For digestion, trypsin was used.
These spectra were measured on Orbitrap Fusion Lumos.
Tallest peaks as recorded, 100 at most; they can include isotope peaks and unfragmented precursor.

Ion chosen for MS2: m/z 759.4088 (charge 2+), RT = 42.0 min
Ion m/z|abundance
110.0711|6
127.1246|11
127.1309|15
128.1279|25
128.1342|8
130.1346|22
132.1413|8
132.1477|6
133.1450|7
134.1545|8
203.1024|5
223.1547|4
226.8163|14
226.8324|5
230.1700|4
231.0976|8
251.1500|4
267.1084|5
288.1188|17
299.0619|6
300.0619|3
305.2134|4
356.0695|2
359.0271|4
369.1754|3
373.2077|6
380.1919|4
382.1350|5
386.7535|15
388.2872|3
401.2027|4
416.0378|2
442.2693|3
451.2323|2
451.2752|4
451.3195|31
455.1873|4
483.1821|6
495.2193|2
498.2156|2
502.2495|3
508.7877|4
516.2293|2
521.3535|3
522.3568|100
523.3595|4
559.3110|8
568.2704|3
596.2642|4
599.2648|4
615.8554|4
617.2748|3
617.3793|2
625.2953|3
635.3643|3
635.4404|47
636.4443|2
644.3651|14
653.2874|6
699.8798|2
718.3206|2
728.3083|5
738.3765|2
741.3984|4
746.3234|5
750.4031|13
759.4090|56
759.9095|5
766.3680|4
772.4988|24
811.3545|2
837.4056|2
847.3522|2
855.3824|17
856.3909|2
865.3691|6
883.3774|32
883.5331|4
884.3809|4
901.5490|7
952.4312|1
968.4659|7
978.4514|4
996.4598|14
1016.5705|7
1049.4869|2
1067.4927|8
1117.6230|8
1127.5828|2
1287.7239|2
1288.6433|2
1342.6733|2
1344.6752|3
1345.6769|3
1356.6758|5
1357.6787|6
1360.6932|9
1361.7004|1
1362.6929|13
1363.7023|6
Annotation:
- y1 +K[+304.2071], 451.3195
- y2 +A, 522.3568
- y3 +I, 635.4404
- y4 +H, 772.4988
- y5 +E, 901.5490
- y5++, 451.2752
- y6 +D, 1016.5705
- y6++, 508.7877
- y7 +T, 1117.6230
- y7++, 559.3110
- y8++ +L, 615.8554
- y9 +G, 1287.7239
- y9++, 644.3651
- b2 +TE, 231.0976
- b3 +G, 288.1188
- b4 +L, 401.2027
- b5 +T, 502.2495
- b6 +D, 617.2748
- b7 +E, 746.3234
- b8 +H, 883.3774
- b9 +I, 996.4598
- b10 +A, 1067.4927
- y5-H2O, 883.5331
- y5-H2O++, 442.2693
- y9-H2O++, 635.3643
- y10-H2O++, 699.8798
- b6-H2O, 599.2648
- b7-H2O, 728.3083
- b8-H2O, 865.3691
- b9-H2O, 978.4514
- b10-H2O, 1049.4869
- a2, 203.1024
- a4, 373.2077
- a7, 718.3206
- a8, 855.3824
- a9, 968.4659
- precursor-H2O++, 750.4031
- precursor++, 759.4090
- internal HI-CO, 223.1547
- internal HI, 251.1500
- internal EH, 267.1084
- internal EHI, 380.1919
- internal DEH, 382.1350
- internal EHIA, 451.2323
- internal TDEH, 483.1821
- internal DEHI, 495.2193
- H immonium, 110.0711
- intact tag, 305.2134
- reporter, 127.1246
- reporter, 127.1309
- reporter, 128.1279
- reporter, 128.1342
- reporter, 130.1346
- reporter, 132.1413
- reporter, 132.1477
- reporter, 133.1450
- reporter, 134.1545
- y2 isotope, 523.3595
- y3 isotope, 636.4443
- precursor++ isotope, 759.9095
- a8 isotope, 856.3909
- b8 isotope, 884.3809
Sequence: TEGLTDEHIAK[+304.2071] - 99%
Matched intensity: 81%
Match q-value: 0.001
Organism: Bdellovibrio bacteriovorus